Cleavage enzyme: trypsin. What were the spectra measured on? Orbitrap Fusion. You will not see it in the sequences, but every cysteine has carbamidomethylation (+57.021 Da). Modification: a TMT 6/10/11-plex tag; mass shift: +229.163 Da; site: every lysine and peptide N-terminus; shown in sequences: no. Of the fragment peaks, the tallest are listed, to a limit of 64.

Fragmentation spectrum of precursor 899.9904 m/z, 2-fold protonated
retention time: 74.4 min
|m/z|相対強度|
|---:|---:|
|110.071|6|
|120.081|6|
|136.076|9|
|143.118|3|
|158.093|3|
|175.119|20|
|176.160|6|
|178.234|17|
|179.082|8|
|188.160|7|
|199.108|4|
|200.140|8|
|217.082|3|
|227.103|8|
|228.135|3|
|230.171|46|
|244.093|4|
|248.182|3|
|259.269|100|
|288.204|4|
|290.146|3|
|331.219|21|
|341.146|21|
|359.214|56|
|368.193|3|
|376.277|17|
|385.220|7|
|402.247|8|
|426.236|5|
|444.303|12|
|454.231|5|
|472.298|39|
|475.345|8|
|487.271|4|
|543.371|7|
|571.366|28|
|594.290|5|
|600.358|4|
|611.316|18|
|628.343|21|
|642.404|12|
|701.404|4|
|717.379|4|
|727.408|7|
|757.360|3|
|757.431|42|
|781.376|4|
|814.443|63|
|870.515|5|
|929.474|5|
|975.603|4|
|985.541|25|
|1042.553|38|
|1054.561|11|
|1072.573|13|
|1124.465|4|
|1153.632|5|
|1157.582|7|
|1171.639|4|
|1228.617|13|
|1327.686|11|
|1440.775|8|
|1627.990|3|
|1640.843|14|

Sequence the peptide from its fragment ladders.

For precursor m/z 899.9904 and charge 2+: neutral mass 1797.966 Da.

Stepping through the y ions from the C-terminus, beginning from water plus a proton (19.018):
y1 175.119: +156.101 = R
y2 288.204: +113.085 = L/I
y3 402.247: +114.043 = N
y5 628.343: +226.096 = perhaps E + P (order unknown)
y6 727.408: +99.065 = V
y7 814.443: +87.035 = S
y8 929.474: +115.031 = D
y9 1042.553: +113.079 = L/I
y10 1157.582: +115.029 = D
y11 1228.617: +71.035 = A
y12 1327.686: +99.069 = V
y13 1440.775: +113.089 = L/I
The last y ion falls 358.20 short of MH+, which corresponds to E with the terminal +229.16

b series, read from the N-terminus, starting from a proton (1.007):
b1 359.214: +358.207 = E with the terminal +229.16
b2 472.298: +113.084 = L/I
b3 571.366: +99.068 = V
b4 642.404: +71.038 = A
b5 757.431: +115.027 = D
b6 870.515: +113.084 = L/I
b7 985.541: +115.026 = D
b8 1072.573: +87.032 = S
b9 1171.639: +99.066 = V

Putting the steps together: ELVADLDSV(226.096 Da)NLR. This is not a full sequence. L = Leu or Ile.

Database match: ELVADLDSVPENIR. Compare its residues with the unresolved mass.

226.096 Da is PE, whose residues add up to 226.095.
The peptide's calculated mass is 1797.968 Da.

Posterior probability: 99%
Peak assignments:
158.093  y1-NH3
175.119  y1
199.108  int(PE-CO)
200.140  int(NI-CO)
227.103  int(PE)
228.135  int(NI)
230.171  whole tag
244.093  int(EN)
288.204  y2
331.219  a1
341.146  int(PEN)
359.214  b1
385.220  y3-NH3
402.247  y3
444.303  a2
454.231  int(PENI)
472.298  b2
543.371  a3
571.366  b3
611.316  y5-NH3
628.343  y5
642.404  b4
727.408  y6
757.431  b5
814.443  y7
870.515  b6
929.474  y8
985.541  b7
1042.553  y9
1054.561  b8-H2O
1072.573  b8
1153.632  b9-H2O
1157.582  y10
1171.639  b9
1228.617  y11
1327.686  y12
1440.775  y13